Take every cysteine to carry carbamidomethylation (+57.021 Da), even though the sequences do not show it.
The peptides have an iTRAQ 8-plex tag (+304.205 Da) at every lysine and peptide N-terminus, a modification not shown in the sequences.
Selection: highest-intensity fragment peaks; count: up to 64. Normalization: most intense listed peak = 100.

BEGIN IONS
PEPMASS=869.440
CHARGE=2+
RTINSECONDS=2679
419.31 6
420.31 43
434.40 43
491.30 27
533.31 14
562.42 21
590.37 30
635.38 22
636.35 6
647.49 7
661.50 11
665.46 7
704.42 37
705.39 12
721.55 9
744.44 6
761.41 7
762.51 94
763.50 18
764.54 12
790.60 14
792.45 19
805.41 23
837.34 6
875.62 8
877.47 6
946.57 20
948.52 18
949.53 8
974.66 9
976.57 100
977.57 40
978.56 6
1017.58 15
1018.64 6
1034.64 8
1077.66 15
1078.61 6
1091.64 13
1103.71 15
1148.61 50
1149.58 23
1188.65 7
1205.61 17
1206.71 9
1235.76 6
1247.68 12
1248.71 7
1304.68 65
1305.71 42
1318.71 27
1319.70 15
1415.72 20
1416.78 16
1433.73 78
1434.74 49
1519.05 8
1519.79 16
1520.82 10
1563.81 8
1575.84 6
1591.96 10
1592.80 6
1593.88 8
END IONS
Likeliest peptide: DIQEALEACQTR
Est. probability: 90%
Close rivals: none in contention
Chemical formula: C64[13C]7H120N21[15N]O26S; Calculated monoisotopic mass: 1736.8670 Da; Intensity explained: 30%; Bond coverage: 8 of 11; Order not shown by the fragments: A8-T11
Ions assigned: 762.51 a4+, 420.31 b1+, 1318.71 y11+, 635.38 y5+, 946.57 a6+, 948.52 y8+, 1205.61 y10+, 1103.71 b7+, 1077.66 y9+, 1319.70 y11+ M+1, 790.60 b4+, 533.31 b2+, 661.50 b3+, 974.66 b6+, 1206.71 y10+ M+1, 1563.81 b11+, 949.53 y8+ M+1, 1188.65 y10-NH3+, 877.47 y7+, 636.35 y5+ M+1, 1078.61 y9+ M+1

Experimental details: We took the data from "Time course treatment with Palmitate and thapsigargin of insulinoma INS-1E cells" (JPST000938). The sample was taken from Rattus rattus. Recorded for this sample: material: INS-1E insulinoma cells; strain: INS-1E. Proteolysis: trypsin. Recorded with CID fragmentation (instrument: LTQ Orbitrap Velos). Low-resolution MS/MS; allow 0.5 m/z on fragment masses.